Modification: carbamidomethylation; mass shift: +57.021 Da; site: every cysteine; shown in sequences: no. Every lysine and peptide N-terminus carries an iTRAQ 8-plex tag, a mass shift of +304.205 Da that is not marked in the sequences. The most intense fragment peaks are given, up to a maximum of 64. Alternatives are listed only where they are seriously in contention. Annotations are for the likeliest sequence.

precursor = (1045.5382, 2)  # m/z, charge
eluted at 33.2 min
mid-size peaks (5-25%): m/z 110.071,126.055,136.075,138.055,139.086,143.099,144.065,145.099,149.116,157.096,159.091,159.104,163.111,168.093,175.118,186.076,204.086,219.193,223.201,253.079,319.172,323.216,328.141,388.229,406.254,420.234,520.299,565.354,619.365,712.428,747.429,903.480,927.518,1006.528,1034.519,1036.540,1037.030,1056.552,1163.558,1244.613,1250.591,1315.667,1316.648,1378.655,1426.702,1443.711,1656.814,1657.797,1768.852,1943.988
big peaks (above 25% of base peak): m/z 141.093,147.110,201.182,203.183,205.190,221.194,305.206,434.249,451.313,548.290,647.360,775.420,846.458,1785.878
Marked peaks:
y(1) 451.313
y(2) 565.354
y(3) 712.428
y(5) 927.518
y(6) 1056.552
y(8) 1244.613
y(9) 1315.667
y(10) 1443.711
y(12) 1656.814
b(1) 434.249
b(2) 548.290
b(3) 647.360
b(4) 775.420
b(5) 846.458
b(6) 903.480
b(7) 1034.519
b(8) 1163.558
b(9) 1250.591
b(10) 1378.655
y(10)-NH3 1426.702
a(1) 406.254
a(2) 520.299
a(3) 619.365
a(4) 747.429
a(7) 1006.528
parent-H2O²⁺ 1036.540
parent-NH3²⁺ 1037.030
Possible peptides:
* ENVQAGMESQFNK - 0.99
Elemental formula: C75[13C]14H144N24[15N]2O29S
Precursor error: -5.0 ppm
Peptide ends: one end was not made by the enzyme
Residues whose order the peaks leave open: none

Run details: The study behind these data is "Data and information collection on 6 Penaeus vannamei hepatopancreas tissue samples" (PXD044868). The analysed material came from Penaeus vannamei. Conditions of this sample: material: hepatopancreas; treatment: white spot syndrome virus infection; time: 12 h post infection. The proteins had been digested by trypsin. Acquired on Q Exactive HF.